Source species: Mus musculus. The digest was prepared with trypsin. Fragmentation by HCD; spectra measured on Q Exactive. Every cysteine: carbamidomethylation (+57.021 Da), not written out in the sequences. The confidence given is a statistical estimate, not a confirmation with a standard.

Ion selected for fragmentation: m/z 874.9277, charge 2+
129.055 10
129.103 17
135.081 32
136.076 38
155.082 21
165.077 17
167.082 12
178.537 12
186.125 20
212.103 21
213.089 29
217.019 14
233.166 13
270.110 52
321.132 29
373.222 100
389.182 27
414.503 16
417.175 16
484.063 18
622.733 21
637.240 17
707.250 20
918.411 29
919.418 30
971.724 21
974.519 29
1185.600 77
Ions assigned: 373.222 = y(3); 1185.600 = y(10); 270.110 = b(3); 213.089 = b(2); 974.519 = y(8); 389.182 = a(4); 417.175 = b(4)
Leading candidate: DPGFFPNPNKFDPTR - 90%
Elemental formula: C81H113N21O23; Mass error: +5.2 ppm; Intensity explained: 43%; Backbone bonds with an ion: 6 of 14; Taxon: Mus musculus; Stretches of unproven order: D1-P2, P6-N7, P8-D12, P13-R15